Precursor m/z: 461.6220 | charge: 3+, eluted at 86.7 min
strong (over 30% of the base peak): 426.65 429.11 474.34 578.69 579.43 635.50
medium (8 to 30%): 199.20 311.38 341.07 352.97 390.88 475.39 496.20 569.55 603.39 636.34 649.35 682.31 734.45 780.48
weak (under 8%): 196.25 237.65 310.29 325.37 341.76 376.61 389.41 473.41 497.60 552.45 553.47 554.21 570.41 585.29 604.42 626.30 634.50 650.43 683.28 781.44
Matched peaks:
- y4, 474.34
- y4++, 237.65
- y5, 603.39
- y6, 734.45
- y9++, 578.69
- y10++, 635.50
- b3, 389.41
- b5, 649.35
- b5++, 325.37
- b6, 780.48
- b6++, 390.88
- a2, 199.20
- y4 M+1, 475.39
- y5 M+1, 604.42
- b5 M+1, 650.43
- b6 M+1, 781.44
Candidate: LIR[Label:13C(6)]PYMEPILK[Label:2H(4)] 0.99
Mods: a heavy SILAC label on R3 and a SILAC label on K11
Formula: C59[13C]6H105[2H]4N15O15S
Measured neutral mass: 1381.844 Da

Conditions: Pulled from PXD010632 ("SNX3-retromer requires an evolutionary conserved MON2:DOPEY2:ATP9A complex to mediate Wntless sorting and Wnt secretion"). The sample analysed here came from Homo sapiens. Peptides were generated by digestion with trypsin. Instrument = LTQ Orbitrap Velos; fragmentation = CID. Fragment tolerance: 0.5 m/z.